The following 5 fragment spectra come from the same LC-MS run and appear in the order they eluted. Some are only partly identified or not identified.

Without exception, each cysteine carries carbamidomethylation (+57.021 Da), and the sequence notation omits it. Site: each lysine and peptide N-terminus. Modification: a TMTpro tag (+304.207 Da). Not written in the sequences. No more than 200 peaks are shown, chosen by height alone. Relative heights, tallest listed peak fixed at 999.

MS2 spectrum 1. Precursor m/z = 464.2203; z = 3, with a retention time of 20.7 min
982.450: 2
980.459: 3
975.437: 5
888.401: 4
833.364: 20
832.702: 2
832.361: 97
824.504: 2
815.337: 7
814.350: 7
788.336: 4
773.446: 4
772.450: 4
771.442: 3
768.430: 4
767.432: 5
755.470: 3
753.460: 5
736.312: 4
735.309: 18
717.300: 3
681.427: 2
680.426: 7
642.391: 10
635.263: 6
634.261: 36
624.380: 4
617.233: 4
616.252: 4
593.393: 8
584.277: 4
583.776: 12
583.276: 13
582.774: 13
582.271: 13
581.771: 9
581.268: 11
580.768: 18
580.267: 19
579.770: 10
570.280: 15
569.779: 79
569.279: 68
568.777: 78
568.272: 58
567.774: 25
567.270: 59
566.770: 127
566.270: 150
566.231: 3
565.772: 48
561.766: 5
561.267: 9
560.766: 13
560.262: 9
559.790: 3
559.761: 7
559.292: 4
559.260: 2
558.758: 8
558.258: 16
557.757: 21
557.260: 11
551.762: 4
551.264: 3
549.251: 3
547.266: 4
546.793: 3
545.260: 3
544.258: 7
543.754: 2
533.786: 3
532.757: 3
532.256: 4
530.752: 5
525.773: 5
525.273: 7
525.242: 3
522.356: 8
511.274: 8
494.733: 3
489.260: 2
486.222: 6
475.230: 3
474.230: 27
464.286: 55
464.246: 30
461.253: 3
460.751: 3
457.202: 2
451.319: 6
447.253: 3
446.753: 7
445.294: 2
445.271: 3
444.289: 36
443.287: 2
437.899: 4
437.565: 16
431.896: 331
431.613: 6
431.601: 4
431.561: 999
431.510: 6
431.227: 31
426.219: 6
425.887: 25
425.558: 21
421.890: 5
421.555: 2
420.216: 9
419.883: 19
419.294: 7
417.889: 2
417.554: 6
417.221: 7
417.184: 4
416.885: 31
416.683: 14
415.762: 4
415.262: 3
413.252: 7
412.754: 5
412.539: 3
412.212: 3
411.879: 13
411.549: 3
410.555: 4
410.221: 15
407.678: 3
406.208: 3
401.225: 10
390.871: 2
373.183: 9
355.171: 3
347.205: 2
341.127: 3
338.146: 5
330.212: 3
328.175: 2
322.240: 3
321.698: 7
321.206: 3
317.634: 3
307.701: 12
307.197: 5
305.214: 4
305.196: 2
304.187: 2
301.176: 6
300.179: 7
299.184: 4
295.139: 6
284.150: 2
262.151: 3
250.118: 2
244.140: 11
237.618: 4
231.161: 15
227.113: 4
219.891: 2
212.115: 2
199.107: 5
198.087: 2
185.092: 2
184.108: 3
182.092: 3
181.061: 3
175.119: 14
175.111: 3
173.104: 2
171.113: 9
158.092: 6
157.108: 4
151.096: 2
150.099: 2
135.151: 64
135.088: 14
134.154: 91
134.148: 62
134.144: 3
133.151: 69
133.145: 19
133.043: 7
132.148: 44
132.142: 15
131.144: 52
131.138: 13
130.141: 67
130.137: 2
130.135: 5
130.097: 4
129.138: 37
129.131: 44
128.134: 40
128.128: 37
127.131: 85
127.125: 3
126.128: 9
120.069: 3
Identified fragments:
  175.119 y1 +R
  231.161 b1²⁺ +R
  330.212 b3²⁺ +PT
  410.221 b4²⁺ +C
  460.751 b5²⁺ +T
  525.273 b6²⁺ +E
  157.108 y1-H2O
  158.092 y1-NH3
  244.140 y2-H3PO4
  373.183 y3-H3PO4
  474.230 y4-H3PO4
  237.618 y4-H3PO4²⁺
  634.261 y5-H3PO4
  317.634 y5-H3PO4²⁺
  735.309 y6-H3PO4
  832.361 y7-H3PO4
  416.683 y7-H3PO4²⁺
  642.391 b3-NH3
  321.206 b3-H2O²⁺
  321.698 b3-NH3²⁺
  401.225 b4-H2O²⁺
  431.561 precursor-H3PO4³⁺
  171.113 internal PT-CO
  199.107 internal PT
  133.043 imm(C(cam))
  305.214 whole tag
  126.128 tag reporter
  127.125 tag reporter
  127.131 tag reporter
  128.128 tag reporter
  128.134 tag reporter
  129.131 tag reporter
  129.138 tag reporter
  130.135 tag reporter
  130.137 tag reporter
  130.141 tag reporter
  131.138 tag reporter
  131.144 tag reporter
  132.142 tag reporter
  132.148 tag reporter
  133.145 tag reporter
  133.151 tag reporter
  134.144 tag reporter
  134.148 tag reporter
  134.154 tag reporter
  135.151 tag reporter
  417.184 y7-H3PO4²⁺ isotope
  431.896 precursor-H3PO4³⁺ isotope
  461.253 b5²⁺ isotope
  475.230 y4-H3PO4 isotope
  525.773 b6²⁺ isotope
  635.263 y5-H3PO4 isotope
  736.312 y6-H3PO4 isotope
  833.364 y7-H3PO4 isotope
Peptide call: RPTCTES[Phospho]R, 90%; RPTCT[Phospho]ESR, 5%
Positional isomers that this scan does not fully resolve.

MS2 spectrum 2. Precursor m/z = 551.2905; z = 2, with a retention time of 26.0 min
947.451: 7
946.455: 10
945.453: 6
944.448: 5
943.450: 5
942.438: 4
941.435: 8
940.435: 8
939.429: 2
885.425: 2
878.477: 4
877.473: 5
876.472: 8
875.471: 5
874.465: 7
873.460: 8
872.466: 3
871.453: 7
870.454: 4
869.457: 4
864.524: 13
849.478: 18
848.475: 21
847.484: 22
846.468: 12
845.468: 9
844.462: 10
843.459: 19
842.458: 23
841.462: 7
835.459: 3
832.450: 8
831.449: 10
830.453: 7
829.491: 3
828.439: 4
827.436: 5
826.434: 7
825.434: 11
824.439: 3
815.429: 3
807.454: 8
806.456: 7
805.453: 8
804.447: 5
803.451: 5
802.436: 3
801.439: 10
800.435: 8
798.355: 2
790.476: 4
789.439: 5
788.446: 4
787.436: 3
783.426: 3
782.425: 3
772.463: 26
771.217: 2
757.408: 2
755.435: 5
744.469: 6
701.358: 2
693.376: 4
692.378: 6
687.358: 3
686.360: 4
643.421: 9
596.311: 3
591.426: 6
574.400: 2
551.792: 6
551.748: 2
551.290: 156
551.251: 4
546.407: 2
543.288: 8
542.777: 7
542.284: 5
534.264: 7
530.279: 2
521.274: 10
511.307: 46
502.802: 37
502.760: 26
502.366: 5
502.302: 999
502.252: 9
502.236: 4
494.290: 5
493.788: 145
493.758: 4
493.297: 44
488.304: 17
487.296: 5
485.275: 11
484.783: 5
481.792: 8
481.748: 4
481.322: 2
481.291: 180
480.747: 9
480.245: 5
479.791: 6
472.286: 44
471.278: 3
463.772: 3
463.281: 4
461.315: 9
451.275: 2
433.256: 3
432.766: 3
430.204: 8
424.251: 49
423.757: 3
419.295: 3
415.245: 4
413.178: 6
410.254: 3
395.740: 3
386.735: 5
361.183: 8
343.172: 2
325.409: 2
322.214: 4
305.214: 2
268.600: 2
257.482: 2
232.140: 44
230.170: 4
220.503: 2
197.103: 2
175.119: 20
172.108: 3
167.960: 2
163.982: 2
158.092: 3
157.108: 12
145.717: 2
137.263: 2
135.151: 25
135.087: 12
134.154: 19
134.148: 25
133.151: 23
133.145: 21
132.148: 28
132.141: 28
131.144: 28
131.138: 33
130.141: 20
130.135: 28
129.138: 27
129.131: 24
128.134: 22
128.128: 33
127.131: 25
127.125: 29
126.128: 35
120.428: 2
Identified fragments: nothing assigned
Peptide call: unassigned

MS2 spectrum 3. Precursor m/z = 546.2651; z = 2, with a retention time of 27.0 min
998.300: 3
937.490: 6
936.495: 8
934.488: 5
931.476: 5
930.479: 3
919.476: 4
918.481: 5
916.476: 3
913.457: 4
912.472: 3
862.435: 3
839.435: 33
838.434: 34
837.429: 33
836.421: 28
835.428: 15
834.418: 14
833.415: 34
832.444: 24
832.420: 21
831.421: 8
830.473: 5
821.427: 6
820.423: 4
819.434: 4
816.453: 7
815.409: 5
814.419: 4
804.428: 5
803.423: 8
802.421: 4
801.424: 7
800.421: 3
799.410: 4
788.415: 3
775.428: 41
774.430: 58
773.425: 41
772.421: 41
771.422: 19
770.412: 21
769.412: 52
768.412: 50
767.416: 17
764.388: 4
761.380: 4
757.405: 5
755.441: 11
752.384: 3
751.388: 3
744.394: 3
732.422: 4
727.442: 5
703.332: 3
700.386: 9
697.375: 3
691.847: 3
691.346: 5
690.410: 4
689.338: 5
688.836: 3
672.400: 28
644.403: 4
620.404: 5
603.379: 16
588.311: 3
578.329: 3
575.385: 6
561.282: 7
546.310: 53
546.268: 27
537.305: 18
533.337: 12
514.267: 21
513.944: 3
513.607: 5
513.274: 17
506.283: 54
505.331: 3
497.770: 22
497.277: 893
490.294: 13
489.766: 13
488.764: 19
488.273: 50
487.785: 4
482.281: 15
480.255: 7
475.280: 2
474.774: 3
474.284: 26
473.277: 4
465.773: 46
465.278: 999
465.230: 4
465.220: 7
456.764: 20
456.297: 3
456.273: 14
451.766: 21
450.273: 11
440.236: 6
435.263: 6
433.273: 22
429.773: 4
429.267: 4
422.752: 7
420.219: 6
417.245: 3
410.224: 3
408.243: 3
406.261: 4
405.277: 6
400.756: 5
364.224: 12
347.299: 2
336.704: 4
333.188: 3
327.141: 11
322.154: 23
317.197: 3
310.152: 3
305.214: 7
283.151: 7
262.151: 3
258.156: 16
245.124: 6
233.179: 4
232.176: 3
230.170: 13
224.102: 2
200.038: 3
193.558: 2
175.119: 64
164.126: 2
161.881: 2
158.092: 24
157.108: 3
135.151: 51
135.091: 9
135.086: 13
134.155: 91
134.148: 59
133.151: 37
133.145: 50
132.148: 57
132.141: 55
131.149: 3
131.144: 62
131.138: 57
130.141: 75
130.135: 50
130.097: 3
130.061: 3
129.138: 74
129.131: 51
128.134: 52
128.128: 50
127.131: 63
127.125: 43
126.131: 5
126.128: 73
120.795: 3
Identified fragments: nothing assigned
Peptide call: no reliable match

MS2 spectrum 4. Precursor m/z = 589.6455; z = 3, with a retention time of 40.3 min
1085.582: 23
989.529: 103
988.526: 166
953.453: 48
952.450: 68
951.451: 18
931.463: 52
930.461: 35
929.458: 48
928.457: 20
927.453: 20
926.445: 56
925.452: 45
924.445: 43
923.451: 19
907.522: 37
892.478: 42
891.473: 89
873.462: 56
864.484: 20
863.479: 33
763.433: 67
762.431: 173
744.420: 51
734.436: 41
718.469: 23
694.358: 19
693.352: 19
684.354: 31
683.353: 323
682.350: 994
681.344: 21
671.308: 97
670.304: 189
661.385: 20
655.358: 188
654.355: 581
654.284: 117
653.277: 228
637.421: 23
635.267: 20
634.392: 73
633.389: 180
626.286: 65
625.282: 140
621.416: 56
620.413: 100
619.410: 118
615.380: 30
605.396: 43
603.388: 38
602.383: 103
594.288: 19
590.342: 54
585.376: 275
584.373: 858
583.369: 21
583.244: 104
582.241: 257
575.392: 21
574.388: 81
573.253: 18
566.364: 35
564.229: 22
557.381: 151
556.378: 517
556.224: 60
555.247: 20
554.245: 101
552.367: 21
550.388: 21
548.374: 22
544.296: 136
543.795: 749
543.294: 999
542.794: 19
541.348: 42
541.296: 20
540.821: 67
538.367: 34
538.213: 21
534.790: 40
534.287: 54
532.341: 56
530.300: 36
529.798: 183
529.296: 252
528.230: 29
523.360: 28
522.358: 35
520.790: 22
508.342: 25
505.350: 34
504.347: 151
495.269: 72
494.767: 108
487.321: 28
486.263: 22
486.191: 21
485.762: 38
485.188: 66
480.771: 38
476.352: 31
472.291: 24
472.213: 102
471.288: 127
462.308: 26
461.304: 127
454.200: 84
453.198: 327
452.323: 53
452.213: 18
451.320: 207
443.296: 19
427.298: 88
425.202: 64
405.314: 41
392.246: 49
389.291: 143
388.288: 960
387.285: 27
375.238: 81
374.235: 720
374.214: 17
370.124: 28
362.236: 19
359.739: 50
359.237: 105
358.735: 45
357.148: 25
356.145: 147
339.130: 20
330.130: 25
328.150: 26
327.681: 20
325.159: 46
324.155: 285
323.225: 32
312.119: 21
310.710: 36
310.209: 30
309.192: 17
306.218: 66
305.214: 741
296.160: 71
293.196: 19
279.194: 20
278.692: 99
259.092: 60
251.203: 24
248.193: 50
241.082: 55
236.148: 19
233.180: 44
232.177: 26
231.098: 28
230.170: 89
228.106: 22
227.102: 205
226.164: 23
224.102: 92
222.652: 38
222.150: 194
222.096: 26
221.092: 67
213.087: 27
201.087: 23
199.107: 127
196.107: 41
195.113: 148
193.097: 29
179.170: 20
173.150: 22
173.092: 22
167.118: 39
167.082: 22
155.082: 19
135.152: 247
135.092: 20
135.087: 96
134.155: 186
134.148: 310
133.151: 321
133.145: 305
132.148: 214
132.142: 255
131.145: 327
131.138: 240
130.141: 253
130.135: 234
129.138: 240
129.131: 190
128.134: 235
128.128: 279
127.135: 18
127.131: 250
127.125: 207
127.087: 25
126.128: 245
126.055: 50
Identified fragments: nothing assigned
Peptide call: unknown

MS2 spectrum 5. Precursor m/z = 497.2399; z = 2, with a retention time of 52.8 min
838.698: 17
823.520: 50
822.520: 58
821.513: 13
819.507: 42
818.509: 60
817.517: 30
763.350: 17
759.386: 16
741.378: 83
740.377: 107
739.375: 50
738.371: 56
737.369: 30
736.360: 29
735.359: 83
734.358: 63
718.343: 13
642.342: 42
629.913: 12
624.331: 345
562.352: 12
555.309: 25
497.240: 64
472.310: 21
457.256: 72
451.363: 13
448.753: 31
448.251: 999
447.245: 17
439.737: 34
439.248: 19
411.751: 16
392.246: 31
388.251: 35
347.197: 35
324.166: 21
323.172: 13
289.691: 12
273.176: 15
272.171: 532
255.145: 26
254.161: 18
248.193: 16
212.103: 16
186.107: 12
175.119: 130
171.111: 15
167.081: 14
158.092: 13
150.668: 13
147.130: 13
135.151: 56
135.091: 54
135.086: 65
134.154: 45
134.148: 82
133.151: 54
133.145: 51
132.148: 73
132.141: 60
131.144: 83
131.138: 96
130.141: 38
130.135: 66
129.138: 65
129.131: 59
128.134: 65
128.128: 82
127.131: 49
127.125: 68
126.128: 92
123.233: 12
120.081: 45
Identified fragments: nothing assigned
Peptide call: unidentified

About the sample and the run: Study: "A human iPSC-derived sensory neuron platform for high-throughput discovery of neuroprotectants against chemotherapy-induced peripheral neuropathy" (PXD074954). The sample comes from Homo sapiens. The study builds a human iPSC-derived sensory neuron model of paclitaxel-induced axon degeneration and screens kinase inhibitors for neuroprotection, identifying STE20 kinases (MAP4K4, MINK1, TNIK) as targets. This dataset holds the 24 high-pH reversed-phase fractions of one TMTpro 18plex phosphoproteome multiplex, in which the compared conditions are mixed within each run. Recorded for this sample: run type: fraction series; extract: Fe-NTA phosphopeptide enrichment; fraction: 21. The digestion used trypsin. These are HCD spectra acquired on Orbitrap Ascend.